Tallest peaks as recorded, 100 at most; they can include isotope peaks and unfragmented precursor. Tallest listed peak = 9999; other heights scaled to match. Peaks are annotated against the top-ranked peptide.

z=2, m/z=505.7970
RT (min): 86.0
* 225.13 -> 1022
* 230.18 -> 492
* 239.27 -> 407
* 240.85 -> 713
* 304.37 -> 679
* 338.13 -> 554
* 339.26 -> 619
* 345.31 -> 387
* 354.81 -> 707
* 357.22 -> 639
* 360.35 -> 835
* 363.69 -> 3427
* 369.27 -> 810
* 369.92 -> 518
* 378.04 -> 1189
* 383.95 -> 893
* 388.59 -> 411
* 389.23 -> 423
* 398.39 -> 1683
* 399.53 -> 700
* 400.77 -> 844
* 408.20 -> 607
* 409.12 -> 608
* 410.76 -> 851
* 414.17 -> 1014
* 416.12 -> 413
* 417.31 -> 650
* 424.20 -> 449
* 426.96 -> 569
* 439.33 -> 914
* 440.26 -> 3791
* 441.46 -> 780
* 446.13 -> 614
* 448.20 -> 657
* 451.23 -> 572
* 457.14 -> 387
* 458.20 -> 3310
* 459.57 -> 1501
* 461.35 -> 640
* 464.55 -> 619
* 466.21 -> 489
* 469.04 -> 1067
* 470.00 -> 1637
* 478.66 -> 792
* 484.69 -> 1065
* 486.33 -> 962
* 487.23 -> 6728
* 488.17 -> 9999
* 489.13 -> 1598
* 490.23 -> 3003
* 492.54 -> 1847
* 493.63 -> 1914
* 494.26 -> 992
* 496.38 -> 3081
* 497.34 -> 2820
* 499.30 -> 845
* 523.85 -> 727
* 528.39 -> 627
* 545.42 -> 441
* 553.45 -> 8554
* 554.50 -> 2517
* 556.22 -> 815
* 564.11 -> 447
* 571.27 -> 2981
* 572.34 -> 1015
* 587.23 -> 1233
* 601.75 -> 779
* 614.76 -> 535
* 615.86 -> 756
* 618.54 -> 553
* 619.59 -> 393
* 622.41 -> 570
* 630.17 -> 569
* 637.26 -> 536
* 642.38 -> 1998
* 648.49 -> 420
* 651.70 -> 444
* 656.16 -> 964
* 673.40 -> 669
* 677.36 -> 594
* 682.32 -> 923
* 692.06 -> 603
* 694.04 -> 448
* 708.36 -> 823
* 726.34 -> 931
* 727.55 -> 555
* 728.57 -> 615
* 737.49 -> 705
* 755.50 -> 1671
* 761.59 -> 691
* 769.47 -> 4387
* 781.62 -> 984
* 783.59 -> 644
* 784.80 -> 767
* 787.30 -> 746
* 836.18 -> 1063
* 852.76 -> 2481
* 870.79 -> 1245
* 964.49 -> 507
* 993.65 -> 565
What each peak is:
mz,ion
369.27,y3+
440.26,y4+
553.45,y5+
781.62,y7+
852.76,y8+
230.18,b3+
345.31,b4+
458.20,b5+
571.27,b6+
642.38,b7+
755.50,b8+
737.49,b8-H2O+
496.38,prec-H2O++
554.50,y5+ isotope
572.34,b6+ isotope
Best match: SAADIIALAR[+10.0083] (99%)
Monoisotopic mass: 1009.5796 Da; Precursor error: -0.1 ppm; Matched intensity: 28%; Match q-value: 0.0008; Organism: Mus musculus; Residues the ladder does not order: S1-A2, A9-R10

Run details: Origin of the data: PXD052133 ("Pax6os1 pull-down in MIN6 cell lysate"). The sample was taken from Mus musculus. RNA pull-down to identify proteins binding the lncRNA Pax6os1 in the mouse insulinoma beta cell line MIN6. In vitro transcribed aptamer-tagged Pax6os1 or a control Slc16a1 3' UTR RNA was incubated with heavy or light SILAC-labelled MIN6 lysates respectively, and the eluates were mixed and analysed in two replicate sets. Digestion of the proteins employed trypsin. Instrument: Orbitrap Fusion, CID. Fragment m/z values are accurate only to about 0.5.